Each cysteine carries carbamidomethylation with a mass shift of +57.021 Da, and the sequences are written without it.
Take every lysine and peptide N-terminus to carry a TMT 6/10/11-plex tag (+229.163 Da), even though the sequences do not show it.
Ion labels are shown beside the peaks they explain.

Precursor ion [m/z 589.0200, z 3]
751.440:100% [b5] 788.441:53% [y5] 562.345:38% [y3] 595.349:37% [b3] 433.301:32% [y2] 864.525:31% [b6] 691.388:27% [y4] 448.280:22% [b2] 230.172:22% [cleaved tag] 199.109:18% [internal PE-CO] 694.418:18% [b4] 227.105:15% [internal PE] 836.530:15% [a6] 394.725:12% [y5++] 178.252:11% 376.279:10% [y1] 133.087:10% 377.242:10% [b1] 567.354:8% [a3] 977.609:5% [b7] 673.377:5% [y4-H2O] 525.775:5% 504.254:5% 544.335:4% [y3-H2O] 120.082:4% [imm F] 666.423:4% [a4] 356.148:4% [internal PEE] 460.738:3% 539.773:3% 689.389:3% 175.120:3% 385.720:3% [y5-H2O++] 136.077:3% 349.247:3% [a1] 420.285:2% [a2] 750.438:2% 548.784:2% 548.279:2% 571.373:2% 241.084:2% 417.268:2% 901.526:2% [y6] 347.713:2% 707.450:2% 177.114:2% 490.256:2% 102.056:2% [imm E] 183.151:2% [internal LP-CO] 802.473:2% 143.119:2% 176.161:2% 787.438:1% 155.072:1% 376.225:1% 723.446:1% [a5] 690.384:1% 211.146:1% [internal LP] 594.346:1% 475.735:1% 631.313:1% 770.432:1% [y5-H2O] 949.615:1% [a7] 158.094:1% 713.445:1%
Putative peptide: FAFVGILPEEGK
Estimated probability: 99%
PTMs: only the fixed ones
Precursor error: +8.7 ppm
Backbone bonds with an ion: 11 of 11
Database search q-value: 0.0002
From protein: Proteinase inhibitor I4 serpin (Dhaf_0296, B8G0U4)
Order taken from the database: none

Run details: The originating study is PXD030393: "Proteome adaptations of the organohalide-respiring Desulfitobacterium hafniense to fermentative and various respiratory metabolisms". organism=Desulfitobacterium hafniense DCB-2. The sample: strain: DCB-2; material: cells; extract: OFF-Gel peptide fraction; fraction: 01. Protease: trypsin. Instrument: Orbitrap Fusion Lumos (fragmentation by HCD).